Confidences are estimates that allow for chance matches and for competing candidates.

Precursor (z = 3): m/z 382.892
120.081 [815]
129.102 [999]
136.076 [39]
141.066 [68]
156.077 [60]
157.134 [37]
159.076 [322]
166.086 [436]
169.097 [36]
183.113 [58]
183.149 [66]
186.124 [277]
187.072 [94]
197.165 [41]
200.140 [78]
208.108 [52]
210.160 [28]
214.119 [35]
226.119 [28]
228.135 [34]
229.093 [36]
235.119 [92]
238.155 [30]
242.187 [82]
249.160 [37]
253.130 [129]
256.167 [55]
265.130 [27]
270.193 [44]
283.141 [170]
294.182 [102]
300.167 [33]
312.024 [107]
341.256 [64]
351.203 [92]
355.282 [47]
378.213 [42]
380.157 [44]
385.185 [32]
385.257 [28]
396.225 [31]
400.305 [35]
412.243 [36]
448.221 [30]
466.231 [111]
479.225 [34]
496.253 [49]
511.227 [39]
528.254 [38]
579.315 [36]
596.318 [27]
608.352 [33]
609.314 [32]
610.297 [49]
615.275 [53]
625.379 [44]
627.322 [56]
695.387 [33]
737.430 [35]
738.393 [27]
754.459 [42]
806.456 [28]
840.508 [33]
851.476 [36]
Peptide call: LKVNNGKNLF [high]
Mods: none; Formula: C52H87N15O14; Cleavages seen: 4 of 9; Organism: Caenorhabditis elegans
Fragment annotation:
  120.08 imm F
  166.09 y1
  242.19 b2
  300.17 int NGK
  341.26 b3
  385.19 int VNNG
  608.35 b6-18
  737.43 b7-17
  754.46 b7
  851.48 b8-17

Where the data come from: Taxon: Caenorhabditis elegans. Conditions of this sample: strain: syp-4::ha(ie29); gfp::cosa-1(meIs8); genotype: HA-tagged SYP-4, GFP-tagged COSA-1; material: meiotic nuclei from germline; time: young adult (48 hours after L1); medium: peptone-enriched nematode growth medium with E. coli OP50; treatment: bait: anti-HA antibody (SYP-4::HA); extract: anti-HA immunoprecipitation, in-gel digestion. Proteins were cut into peptides with chymotrypsin.